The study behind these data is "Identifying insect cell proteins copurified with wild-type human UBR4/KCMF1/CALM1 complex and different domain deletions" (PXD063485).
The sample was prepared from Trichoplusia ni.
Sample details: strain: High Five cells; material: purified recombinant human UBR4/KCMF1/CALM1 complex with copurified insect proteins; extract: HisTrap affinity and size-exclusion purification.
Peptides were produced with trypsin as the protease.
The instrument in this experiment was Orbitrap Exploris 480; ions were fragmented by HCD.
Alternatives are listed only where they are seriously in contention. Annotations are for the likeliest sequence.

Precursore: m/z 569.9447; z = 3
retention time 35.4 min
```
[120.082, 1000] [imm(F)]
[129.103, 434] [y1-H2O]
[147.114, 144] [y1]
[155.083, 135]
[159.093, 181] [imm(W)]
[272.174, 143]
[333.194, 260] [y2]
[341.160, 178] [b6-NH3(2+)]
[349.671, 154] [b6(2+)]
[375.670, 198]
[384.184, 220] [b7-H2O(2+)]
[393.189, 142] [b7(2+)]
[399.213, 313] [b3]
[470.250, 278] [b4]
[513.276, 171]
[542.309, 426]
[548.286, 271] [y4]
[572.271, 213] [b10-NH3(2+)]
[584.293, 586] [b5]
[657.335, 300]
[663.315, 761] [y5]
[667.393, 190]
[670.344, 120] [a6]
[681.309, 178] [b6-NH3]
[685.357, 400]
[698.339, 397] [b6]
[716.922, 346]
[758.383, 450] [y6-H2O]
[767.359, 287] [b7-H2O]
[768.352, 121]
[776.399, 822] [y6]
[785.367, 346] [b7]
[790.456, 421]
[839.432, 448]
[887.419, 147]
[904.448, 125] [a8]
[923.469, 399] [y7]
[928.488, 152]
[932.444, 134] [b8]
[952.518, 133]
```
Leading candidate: RQNANNSFIDNTWK (0.99)
Modified residues: none; Theoretical neutral mass: 1706.8125 Da; Backbone bonds with an ion: 10 of 13; Source protein: Eukaryotic translation initiation factor 4 gamma 3 isoform X1 (LOC113495640, A0A7E5VPR5); Species: Trichoplusia ni; Observed mass: 1706.812 Da; Residues the ladder does not order: R1-N3, N11-T12